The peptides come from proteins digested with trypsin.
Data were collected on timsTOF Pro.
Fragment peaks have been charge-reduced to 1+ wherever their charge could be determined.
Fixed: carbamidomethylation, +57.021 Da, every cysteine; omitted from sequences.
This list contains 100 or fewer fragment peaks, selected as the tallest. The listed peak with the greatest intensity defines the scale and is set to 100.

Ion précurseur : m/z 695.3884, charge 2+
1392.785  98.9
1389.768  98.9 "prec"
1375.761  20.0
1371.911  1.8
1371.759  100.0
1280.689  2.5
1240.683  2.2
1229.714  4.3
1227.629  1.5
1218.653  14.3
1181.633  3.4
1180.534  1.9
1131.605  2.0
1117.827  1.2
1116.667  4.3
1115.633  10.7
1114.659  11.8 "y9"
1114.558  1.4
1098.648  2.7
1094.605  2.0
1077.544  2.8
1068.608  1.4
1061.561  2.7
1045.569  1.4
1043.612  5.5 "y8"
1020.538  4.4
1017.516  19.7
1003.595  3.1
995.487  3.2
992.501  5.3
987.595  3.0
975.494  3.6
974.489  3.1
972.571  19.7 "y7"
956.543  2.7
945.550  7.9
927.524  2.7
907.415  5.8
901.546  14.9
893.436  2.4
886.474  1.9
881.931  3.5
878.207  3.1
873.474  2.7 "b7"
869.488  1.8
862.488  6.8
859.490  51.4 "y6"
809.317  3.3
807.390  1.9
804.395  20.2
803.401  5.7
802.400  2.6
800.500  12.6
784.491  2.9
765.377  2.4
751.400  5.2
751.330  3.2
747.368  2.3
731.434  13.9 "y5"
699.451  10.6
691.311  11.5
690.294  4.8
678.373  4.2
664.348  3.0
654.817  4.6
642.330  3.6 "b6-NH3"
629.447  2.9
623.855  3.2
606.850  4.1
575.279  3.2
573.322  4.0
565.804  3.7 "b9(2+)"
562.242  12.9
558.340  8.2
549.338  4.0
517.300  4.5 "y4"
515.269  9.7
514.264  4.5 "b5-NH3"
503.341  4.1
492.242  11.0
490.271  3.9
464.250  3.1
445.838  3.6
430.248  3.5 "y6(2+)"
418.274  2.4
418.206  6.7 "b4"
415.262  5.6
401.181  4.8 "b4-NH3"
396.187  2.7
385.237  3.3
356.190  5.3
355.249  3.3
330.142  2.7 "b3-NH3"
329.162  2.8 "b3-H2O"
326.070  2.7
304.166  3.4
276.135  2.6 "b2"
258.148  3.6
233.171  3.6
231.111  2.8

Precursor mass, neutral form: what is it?
In daltons, 1388.762, from (m/z − 1.00728) × 2.

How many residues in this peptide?
11 residues in total.

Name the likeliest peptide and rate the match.
QFAAIQK[hydroxyisobutyryl]EQLK (good)

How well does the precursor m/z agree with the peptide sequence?
Calculation gives m/z 695.3905, hence an error of -3.0 ppm.